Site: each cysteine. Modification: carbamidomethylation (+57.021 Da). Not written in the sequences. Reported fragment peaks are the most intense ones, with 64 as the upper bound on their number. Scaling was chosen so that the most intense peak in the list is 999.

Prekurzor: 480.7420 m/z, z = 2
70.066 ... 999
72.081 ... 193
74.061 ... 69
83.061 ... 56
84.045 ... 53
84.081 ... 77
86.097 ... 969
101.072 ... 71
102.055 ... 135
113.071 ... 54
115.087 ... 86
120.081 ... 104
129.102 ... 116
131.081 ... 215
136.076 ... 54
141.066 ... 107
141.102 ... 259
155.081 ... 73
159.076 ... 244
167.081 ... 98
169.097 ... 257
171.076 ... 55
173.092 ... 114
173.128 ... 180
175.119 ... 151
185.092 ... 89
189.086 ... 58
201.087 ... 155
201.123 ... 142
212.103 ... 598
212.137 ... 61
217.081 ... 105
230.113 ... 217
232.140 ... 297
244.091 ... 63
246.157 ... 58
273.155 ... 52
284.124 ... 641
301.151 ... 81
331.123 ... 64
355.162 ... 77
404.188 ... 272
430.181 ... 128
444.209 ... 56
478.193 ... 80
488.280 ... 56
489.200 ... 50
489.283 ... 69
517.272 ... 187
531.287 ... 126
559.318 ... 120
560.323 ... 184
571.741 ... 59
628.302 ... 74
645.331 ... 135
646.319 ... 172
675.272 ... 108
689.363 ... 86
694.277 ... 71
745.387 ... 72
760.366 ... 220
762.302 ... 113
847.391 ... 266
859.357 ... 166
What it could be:
1. ISDQIGDGR (0.99)
Modified residues: none
Elemental formula: C38H65N13O16
Error: +2.3 ppm
Bond coverage: 7 of 8
Protein match: GMP synthase [glutamine-hydrolyzing] (guaA, A0A9R0NRH7)
Protein positions: 212-220
Protein's organism: Amycolatopsis mediterranei
Order not fixed by the main ion series: G6-D7
Marked peaks:
mz,ion
84.045,immonium Q-17
86.097,immonium L/I
101.072,immonium Q
173.128,a2
175.119,y1
201.123,b2
232.140,y2
331.123,internal SDQ
404.188,y4
444.209,b4
517.272,y5
628.302,y6-17
645.331,y6
847.391,y8

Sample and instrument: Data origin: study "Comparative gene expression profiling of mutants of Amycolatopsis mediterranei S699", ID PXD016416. Origin (species): Amycolatopsis mediterranei S699. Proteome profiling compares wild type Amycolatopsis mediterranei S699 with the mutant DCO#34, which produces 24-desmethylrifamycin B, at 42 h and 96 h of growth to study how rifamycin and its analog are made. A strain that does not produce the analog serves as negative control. Conditions of this sample: material: cells. Proteins were proteolysed with trypsin. Instrument: Q Exactive.